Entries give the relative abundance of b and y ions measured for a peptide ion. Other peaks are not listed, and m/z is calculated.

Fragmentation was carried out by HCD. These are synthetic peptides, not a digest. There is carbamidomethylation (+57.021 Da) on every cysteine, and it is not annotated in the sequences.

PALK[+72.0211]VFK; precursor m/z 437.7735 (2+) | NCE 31
(147.113 0.649) [y1]
(169.097 0.750) [b2]
(241.652 0.045) [b4++]
(282.181 0.160) [b3]
(294.181 0.664) [y2]
(297.186 0.027) [y4++]
(353.729 0.007) [y5++]
(389.247 0.005) [y6++]
(393.250 0.258) [y3]
(482.297 0.379) [b4]
(581.366 0.264) [b5]
(593.366 0.336) [y4]
(706.450 0.706) [y5]
(728.434 0.069) [b6]
(777.487 1.000) [y6]

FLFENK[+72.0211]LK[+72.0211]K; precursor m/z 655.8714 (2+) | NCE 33
(147.113 0.358) [y1]
(261.160 0.655) [b2]
(347.229 0.407) [y2]
(408.228 0.041) [b3]
(460.313 0.258) [y3]
(525.795 0.085) [y7++]
(660.429 0.141) [y4]
(774.472 0.425) [y5]
(903.515 0.445) [y6]
(1050.583 1.000) [y7]
(1163.667 0.099) [y8]

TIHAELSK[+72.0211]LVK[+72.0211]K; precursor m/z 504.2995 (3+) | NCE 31
(147.113 1.000) [y1]
(215.139 0.145) [b2]
(223.652 0.011) [y3++]
(276.642 0.016) [b5++]
(333.184 0.053) [b6++]
(347.229 0.737) [y2]
(352.198 0.090) [b3]
(376.701 0.041) [b7++]
(380.252 0.049) [y5++]
(423.235 0.129) [b4]
(423.768 0.067) [y6++]
(446.297 0.798) [y3]
(533.301 0.042) [b9++]
(552.278 0.397) [b5]
(559.381 0.694) [y4]
(648.880 0.031) [y10++]
(665.362 0.304) [b6]
(705.422 0.024) [y11++]
(752.394 0.219) [b7]
(759.497 0.133) [y5]
(846.529 0.057) [y6]
(952.510 0.138) [b8]
(1065.594 0.062) [b9]

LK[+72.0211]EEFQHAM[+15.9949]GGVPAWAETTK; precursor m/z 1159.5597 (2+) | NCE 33
(147.113 0.215) [y1]
(248.160 0.268) [y2]
(314.207 0.376) [b2]
(349.208 0.418) [y3]
(443.250 0.271) [b3]
(478.251 0.343) [y4]
(549.288 0.425) [y5]
(572.293 0.103) [b4]
(708.335 0.109) [b12++]
(719.361 0.088) [b5]
(735.367 0.326) [y6]
(736.354 0.116) [y14++]
(903.457 1.000) [y8]
(984.479 0.323) [b7]
(1002.525 0.085) [y9]
(1055.516 0.418) [b8]
(1116.568 0.213) [y11]
(1202.551 0.101) [b9]
(1316.594 0.112) [b11]
(1334.641 0.175) [y13]
(1415.662 0.389) [b12]

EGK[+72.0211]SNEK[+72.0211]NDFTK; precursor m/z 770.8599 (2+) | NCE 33
(147.113 0.481) [y1]
(187.071 0.039) [b2]
(248.160 0.364) [y2]
(387.187 0.601) [b3]
(395.229 0.271) [y3]
(510.256 0.332) [y4]
(624.299 0.617) [y5]
(824.415 0.606) [y6]
(953.457 0.375) [y7]
(1067.500 0.592) [y8]
(1154.532 1.000) [y9]
(1354.649 0.060) [y10]

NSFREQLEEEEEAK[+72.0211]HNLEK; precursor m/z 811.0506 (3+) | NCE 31
(147.113 1.000) [y1]
(202.082 0.326) [b2]
(276.155 0.418) [y2]
(320.674 0.188) [y5++]
(381.680 0.192) [b6++]
(389.239 0.106) [y3]
(420.732 0.152) [y6++]
(456.251 0.077) [y7++]
(502.743 0.360) [b8++]
(503.282 0.535) [y4]
(505.252 0.151) [b4]
(567.265 0.437) [b9++]
(585.293 0.009) [y9++]
(631.786 0.174) [b10++]
(634.294 0.098) [b5]
(640.341 0.649) [y5]
(649.815 0.133) [y10++]
(714.336 0.268) [y11++]
(760.829 0.045) [b12++]
(762.353 0.530) [b6]
(796.347 0.017) [b13++]
(835.399 0.019) [y13++]
(840.457 0.374) [y6]
(875.437 0.519) [b7]
(899.429 0.070) [y14++]
(911.495 0.511) [y7]
(963.950 0.031) [y15++]
(964.935 0.248) [b15++]
(1004.480 0.465) [b8]
(1021.956 0.168) [b16++]
(1040.537 0.359) [y8]
(1078.498 0.203) [b17++]
(1133.522 0.543) [b9]
(1143.019 0.131) [b18++]
(1169.580 0.286) [y9]
(1262.565 0.184) [b10]
(1298.622 0.248) [y10]
(1391.607 0.357) [b11]
(1427.665 0.127) [y11]
(1591.687 0.181) [b13]
(1791.803 0.100) [b14]

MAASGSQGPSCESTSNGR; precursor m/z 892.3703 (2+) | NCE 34
(175.119 0.369) [y1]
(203.085 0.345) [b2]
(910.368 0.449) [y8]
(1094.453 0.607) [y10]
(1151.475 1.000) [y11]

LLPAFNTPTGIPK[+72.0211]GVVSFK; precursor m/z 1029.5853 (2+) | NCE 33
(147.113 0.059) [y1]
(227.175 0.079) [b2]
(294.181 0.065) [y2]
(324.228 0.033) [b3]
(381.213 0.147) [y3]
(480.282 0.142) [y4]
(636.372 0.114) [y6]
(651.377 0.054) [y12++]
(836.488 0.049) [y7]
(916.501 0.028) [y17++]
(933.540 1.000) [y8]
(1046.625 0.038) [y9]
(1103.646 0.075) [y10]
(1204.694 0.055) [y11]
(1301.746 0.637) [y12]
(1402.794 0.103) [y13]
(1516.837 0.097) [y14]

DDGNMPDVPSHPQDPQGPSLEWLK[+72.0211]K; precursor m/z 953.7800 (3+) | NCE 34
(147.113 0.527) [y1]
(231.061 0.520) [b2]
(288.083 0.319) [b3]
(347.229 0.527) [y2]
(402.126 1.000) [b4]
(533.166 0.379) [b5]
(646.392 0.236) [y4]
(1164.087 0.588) [y20++]
(1354.737 0.689) [y11]

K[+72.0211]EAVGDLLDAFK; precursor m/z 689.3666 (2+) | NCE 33
(147.113 1.000) [y1]
(294.181 0.355) [y2]
(330.166 0.961) [b2]
(365.218 0.598) [y3]
(401.203 0.970) [b3]
(411.224 0.665) [y7++]
(480.245 0.802) [y4]
(672.320 0.462) [b6]
(878.462 0.219) [y8]

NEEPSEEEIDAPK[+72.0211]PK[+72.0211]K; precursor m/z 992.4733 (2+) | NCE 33
(147.113 0.112) [y1]
(244.093 0.449) [b2]
(373.135 0.260) [b3]
(444.282 1.000) [y3]
(741.451 0.426) [y5]
(806.409 0.139) [y13++]
(812.488 0.397) [y6]
(927.515 0.282) [y7]
(1040.599 0.179) [y8]
(1169.641 0.149) [y9]
(1298.684 0.203) [y10]
(1514.758 0.107) [y12]
(1611.811 0.482) [y13]

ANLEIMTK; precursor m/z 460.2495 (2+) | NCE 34
(147.113 0.372) [y1]
(186.087 0.913) [b2]
(248.160 1.000) [y2]
(299.171 0.084) [b3]
(367.709 0.013) [y6++]
(379.201 0.783) [y3]
(428.214 0.023) [b4]
(492.285 0.811) [y4]
(541.298 0.011) [b5]
(621.328 0.551) [y5]
(734.412 0.528) [y6]
(848.455 0.098) [y7]

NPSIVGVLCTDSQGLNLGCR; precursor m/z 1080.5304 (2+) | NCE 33
(175.119 0.216) [y1]
(212.103 0.865) [b2]
(299.135 0.302) [b3]
(335.150 0.047) [y2]
(392.171 0.232) [y3]
(412.219 0.153) [b4]
(505.255 0.142) [y4]
(511.287 0.109) [b5]
(568.309 0.181) [b6]
(619.298 0.148) [y5]
(667.377 0.076) [b7]
(732.382 0.057) [y6]
(789.404 0.239) [y7]
(917.462 0.117) [y8]
(1004.494 1.000) [y9]
(1119.521 0.222) [y10]
(1220.569 0.315) [y11]
(1380.599 0.547) [y12]
(1493.683 0.806) [y13]
(1592.752 0.164) [y14]
(1649.773 0.796) [y15]
(1748.842 0.456) [y16]
(1861.926 0.056) [y17]
(1948.958 0.033) [y18]

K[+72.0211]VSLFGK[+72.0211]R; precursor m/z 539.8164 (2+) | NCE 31
(175.119 0.159) [y1]
(300.192 0.109) [b2]
(324.192 0.016) [b5++]
(346.708 0.002) [y5++]
(352.703 0.013) [b6++]
(375.235 0.014) [y2]
(387.224 0.107) [b3]
(390.224 0.005) [y6++]
(432.257 0.104) [y3]
(500.308 0.014) [b4]
(579.325 0.193) [y4]
(647.376 0.006) [b5]
(692.409 0.101) [y5]
(779.441 1.000) [y6]
(878.509 0.135) [y7]